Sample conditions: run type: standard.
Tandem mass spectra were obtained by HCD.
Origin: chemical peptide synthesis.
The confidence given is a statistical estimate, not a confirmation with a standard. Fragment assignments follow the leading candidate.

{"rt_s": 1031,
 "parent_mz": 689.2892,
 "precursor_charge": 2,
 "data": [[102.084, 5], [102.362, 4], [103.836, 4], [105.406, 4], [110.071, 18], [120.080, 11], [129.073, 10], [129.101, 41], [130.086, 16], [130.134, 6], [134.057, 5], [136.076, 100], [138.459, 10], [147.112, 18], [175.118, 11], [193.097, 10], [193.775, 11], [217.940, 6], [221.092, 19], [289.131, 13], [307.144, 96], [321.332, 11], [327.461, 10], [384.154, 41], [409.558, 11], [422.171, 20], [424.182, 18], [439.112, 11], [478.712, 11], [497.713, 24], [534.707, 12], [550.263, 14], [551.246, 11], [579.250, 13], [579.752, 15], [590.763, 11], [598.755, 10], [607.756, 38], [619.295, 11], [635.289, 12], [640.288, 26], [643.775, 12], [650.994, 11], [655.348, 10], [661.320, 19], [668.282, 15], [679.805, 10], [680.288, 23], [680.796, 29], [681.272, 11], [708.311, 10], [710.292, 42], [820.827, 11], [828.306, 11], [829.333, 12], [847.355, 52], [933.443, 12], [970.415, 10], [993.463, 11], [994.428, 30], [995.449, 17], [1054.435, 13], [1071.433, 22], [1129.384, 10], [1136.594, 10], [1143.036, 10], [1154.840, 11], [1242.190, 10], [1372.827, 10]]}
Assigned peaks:
147.112  y1 +K
307.144  y2 +C(+57.02)
422.171  y3 +D
550.263  y4 +K
710.292  y5 +C(+57.02)
847.355  y6 +H
424.182  y6(2+)
994.428  y7 +F
497.713  y7(2+)
579.250  y8(2+) +Y
607.756  y9(2+) +G
221.092  b2 +YG
384.154  b3 +Y
668.282  b5 +FH
828.306  b6 +C(+57.02)
478.712  b7(2+) +K
1071.433  b8 +D
129.101  y1-H2O
130.086  y1-NH3
289.131  y2-H2O
829.333  y6-H2O
598.755  y9-H2O(2+)
193.097  a2
640.288  a5
680.288  prec-H2O(2+)
110.071  H immonium
120.080  F immonium
136.076  Y immonium
579.752  y8(2+)+i
680.796  prec-H2O(2+)+i
Assignment: YGYFHC(+57.02)KDC(+57.02)K
Match confidence: 99%
Also possible: none found
PTMs: carbamidomethylation on C6 and carbamidomethylation on C9
Chemical formula: C61H84N16O17S2
Monoisotopic mass: 1376.5642 Da
Error: -0.2 ppm
Intensity explained: 67%
Backbone bonds with an ion: 9 of 9
Measured neutral mass: 1376.564 Da